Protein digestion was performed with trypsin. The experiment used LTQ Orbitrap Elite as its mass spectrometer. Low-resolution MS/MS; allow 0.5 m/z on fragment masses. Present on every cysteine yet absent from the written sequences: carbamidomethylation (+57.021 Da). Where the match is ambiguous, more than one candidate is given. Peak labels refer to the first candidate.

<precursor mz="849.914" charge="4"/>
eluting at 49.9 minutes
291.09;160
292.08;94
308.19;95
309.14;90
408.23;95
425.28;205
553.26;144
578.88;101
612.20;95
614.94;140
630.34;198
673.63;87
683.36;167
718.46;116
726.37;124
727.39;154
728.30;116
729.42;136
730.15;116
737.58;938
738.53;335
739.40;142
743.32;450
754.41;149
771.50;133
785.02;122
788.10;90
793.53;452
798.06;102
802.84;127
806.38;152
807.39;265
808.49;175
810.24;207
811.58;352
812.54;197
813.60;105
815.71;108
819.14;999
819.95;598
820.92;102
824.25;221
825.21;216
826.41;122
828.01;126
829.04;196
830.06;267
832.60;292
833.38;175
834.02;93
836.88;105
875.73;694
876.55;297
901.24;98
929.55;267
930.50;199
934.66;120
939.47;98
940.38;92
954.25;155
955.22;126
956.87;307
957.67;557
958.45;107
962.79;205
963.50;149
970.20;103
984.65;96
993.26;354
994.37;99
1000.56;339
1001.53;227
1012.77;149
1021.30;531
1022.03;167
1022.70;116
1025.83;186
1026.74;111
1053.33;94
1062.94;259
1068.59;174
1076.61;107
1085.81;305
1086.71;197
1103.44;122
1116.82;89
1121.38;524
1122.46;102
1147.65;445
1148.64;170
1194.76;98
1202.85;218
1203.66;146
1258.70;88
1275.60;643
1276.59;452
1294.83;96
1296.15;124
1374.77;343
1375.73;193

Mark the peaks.
y8 811.58
y9 +Q 939.47
y13 2+ 737.58
y14 2+ +Y 819.14
y15 2+ +L 875.73
y16 2+ +Y 956.87
y17 2+ +Q 1021.30
y18 2+ +E 1085.81
y19 2+ +A 1121.38
y20 2+ +Y 1202.85
b8 807.39
b10 2+ +WY 578.88
b13 2+ +AEQ 743.32
b8 13C 808.49
y8 13C 812.54

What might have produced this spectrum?
GHQVDGNVWYAEQYLYPNHWQPGSGLRPK 99%

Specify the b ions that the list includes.
b8, b10 and b13.

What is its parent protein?
Uncharacterized protein (Tb10.6k15.2360, Q38AE8), residues 61 to 89.

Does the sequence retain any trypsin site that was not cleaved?
No.